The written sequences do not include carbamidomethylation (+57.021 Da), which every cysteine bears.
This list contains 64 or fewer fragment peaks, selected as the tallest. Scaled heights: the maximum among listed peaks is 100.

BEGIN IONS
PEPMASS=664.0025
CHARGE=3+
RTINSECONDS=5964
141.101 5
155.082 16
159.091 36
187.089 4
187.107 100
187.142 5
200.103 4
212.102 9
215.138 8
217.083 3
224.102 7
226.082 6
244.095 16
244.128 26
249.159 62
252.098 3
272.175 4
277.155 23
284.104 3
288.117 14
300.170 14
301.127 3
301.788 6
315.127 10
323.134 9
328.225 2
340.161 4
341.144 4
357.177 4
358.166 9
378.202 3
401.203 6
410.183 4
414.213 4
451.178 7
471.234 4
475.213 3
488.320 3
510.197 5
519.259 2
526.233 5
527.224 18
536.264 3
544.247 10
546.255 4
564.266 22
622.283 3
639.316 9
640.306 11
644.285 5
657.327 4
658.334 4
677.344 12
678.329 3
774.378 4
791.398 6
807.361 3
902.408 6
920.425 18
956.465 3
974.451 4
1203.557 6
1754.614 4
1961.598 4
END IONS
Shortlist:
#1 LYTDAINEAQTILWNGPA | high, 99%
Formula: C90H136N22O29
Neutral mass: 1988.986 Da
Residues the ladder does not order: L1-Y2, D4-A5, A9-I12, P17-A18
What each peak is: y2 (187.107) | a2 (249.159) | immonium W (159.091) | y3 (244.128) | b2 (277.155) | b5 (564.266) | y5-17 (527.224) | b8 (920.425) | internal GP (155.082) | internal LW (300.170) | internal TDA (288.117) | b6 (677.344) | y6-17 (640.306) | y5 (544.247) | internal NEA (315.127) | y4 (358.166) | internal TI (215.138) | internal YTDA (451.178) | internal TDAI (401.203) | b8-18 (902.408) | b7 (791.398) | b11-17 (1203.557) | internal TI-28 (187.142) | internal LW-28 (272.175) | b9-17 (974.451) | prec-17^3+ (658.334) | b5-18 (546.255) | internal AQ (200.103) | b7-17 (774.378) | internal LWNG (471.234) | y4-18 (340.161) | internal INE (357.177) | y6 (657.327) | y4-17 (341.144) | internal LWN (414.213) | internal WN (301.127) | b4-18 (475.213) | internal TD (217.083) | b3 (378.202)

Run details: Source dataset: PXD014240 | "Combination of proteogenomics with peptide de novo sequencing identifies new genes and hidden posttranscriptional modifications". Sample source (organism): Sordaria macrospora. Sample conditions: strain: R19027 (wild type); genotype: wild type; genome: PRJNA391581; material: mycelium; time: 7 days; medium: BMM liquid medium; method: trypsin digestion, pH 8. Protein cleavage by trypsin.